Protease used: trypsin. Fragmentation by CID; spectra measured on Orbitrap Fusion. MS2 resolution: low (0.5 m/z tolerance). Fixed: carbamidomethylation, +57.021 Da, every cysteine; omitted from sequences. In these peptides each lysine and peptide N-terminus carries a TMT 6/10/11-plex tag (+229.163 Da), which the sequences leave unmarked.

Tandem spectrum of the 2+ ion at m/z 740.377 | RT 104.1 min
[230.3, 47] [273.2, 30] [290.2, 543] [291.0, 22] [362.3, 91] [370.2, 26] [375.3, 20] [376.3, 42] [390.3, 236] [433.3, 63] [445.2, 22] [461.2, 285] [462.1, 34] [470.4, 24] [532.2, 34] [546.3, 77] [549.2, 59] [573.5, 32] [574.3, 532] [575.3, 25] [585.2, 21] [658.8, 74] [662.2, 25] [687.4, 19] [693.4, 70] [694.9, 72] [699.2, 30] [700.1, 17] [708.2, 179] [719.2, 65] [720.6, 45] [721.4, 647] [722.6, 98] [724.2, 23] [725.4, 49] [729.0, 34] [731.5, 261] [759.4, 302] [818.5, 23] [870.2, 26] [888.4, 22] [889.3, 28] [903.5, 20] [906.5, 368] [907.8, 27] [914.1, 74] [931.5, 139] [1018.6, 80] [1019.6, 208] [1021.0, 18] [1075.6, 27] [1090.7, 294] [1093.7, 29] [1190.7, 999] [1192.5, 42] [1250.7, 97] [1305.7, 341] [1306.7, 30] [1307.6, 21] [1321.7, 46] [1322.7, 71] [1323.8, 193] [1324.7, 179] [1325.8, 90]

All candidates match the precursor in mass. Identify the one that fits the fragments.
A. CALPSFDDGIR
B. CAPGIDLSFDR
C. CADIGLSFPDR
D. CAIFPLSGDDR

Option D, CAIFPLSGDDR.

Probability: 99%
Marked peaks: 273.2 = y2-17, 290.2 = y2, 362.3 = a1, 390.3 = b1, 433.3 = a2, 461.2 = b2, 532.2 = y5-17, 546.3 = a3, 549.2 = y5, 574.3 = b3, 575.3 = b3 isotope, 662.2 = y6, 693.4 = a4, 721.4 = b4, 722.6 = b4 isotope, 731.5 = precursor-18^2+, 759.4 = y7, 818.5 = b5, 888.4 = y8-18, 889.3 = y8-17, 906.5 = y8, 931.5 = b6, 1018.6 = b7, 1019.6 = y9, 1075.6 = b8, 1090.7 = y10, 1190.7 = b9, 1305.7 = b10, 1306.7 = b10 isotope